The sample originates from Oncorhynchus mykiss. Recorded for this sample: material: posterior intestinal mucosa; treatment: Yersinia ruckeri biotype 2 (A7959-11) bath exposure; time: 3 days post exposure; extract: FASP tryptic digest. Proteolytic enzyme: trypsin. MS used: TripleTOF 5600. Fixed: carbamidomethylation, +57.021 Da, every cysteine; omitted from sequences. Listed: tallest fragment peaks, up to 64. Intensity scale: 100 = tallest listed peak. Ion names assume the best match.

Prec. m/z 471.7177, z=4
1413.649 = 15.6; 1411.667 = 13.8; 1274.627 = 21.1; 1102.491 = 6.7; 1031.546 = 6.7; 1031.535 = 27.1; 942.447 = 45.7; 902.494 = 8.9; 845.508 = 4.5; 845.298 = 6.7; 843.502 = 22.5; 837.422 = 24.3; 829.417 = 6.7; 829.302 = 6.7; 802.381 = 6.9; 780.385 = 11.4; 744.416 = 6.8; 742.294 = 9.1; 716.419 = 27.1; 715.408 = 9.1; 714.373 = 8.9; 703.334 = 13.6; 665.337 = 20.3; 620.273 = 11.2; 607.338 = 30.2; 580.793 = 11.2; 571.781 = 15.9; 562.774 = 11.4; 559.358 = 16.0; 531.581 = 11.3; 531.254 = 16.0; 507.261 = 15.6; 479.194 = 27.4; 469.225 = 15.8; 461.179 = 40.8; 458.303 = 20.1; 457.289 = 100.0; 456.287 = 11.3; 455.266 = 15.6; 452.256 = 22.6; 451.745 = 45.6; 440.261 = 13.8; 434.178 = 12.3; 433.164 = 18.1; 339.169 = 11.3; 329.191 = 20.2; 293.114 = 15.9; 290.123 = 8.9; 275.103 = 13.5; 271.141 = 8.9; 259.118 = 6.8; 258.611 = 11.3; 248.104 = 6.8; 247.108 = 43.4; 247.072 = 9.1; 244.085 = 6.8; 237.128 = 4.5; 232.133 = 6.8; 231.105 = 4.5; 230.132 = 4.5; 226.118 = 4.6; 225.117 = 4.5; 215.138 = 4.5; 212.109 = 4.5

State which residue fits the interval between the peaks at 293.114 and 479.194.
The peaks are 186.080 apart, matching tryptophan (W) with residue mass 186.079.

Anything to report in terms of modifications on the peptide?
Negative.

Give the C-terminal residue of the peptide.
K (lysine).

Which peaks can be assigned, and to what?
457.289 [y4], 716.419 [y6], 902.494 [y8], 451.745 [y8++], 1031.535 [y9], 1274.627 [y11], 703.334 [y12++], 469.225 [y12+++], 531.254 [y13+++], 293.114 [b2], 479.194 [b3], 440.261 [y4-NH3], 507.261 [y9-H2O++], 571.781 [y10-NH3++], 275.103 [b2-H2O], 461.179 [b3-H2O]

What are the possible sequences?
EYWMDQEGEMKPGRK
Estimated confidence: very strong